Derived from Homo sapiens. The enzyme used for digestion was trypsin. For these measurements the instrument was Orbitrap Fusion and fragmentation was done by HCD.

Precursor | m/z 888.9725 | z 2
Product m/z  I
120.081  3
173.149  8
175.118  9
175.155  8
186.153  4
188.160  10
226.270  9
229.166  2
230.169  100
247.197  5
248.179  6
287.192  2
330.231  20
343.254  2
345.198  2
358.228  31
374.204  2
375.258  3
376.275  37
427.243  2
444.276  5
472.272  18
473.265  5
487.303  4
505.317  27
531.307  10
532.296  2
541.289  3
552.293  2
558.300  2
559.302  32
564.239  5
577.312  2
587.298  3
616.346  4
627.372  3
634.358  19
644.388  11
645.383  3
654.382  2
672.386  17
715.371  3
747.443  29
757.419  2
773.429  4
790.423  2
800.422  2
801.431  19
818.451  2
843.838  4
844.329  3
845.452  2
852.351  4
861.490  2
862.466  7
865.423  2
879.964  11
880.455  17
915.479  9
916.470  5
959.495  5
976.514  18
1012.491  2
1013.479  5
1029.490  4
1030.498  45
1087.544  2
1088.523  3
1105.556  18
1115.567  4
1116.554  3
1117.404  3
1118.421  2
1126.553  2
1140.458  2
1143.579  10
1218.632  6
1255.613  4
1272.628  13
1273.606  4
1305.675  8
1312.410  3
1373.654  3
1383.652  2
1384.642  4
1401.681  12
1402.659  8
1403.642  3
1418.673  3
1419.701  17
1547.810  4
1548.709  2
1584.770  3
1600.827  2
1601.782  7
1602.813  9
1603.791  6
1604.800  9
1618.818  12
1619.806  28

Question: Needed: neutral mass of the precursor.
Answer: 1775.930 Da; that is (m/z − 1.00728) times 2.

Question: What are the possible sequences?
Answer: [+229.1629]-QNSIENDIEEK[+229.1629] - 99%

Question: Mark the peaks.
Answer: intact tag (230.169) | a1 (330.231) | b1 (358.228) | y1 (376.275) | a2 (444.276) | b2 (472.272) | y2-H2O (487.303) | y2 (505.317) | a3 (531.307) | b3-H2O (541.289) | b3 (559.302) | y3-H2O (616.346) | y3 (634.358) | a4 (644.388) | b4-H2O (654.382) | b4 (672.386) | y4 (747.443) | a5 (773.429) | b5 (801.431) | y5-NH3 (845.452) | y5 (862.466) | parent-H2O^2 (879.964) | parent-NH3^2 (880.455) | b6 (915.479) | y6-NH3 (959.495) | y6 (976.514) | b7-H2O (1012.491) | b7-NH3 (1013.479) | b7 (1030.498) | y7-H2O (1087.544) | y7-NH3 (1088.523) | y7 (1105.556) | b8-NH3 (1126.553) | b8 (1143.579) | y8 (1218.632) | b9-NH3 (1255.613) | b9 (1272.628) | y9 (1305.675) | b10-H2O (1383.652) | b10-NH3 (1384.642) | b10 (1401.681) | y10 (1419.701)

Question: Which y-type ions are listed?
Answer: y1, y2, y3, y4, y5, y6, y7, y8, y9 and y10.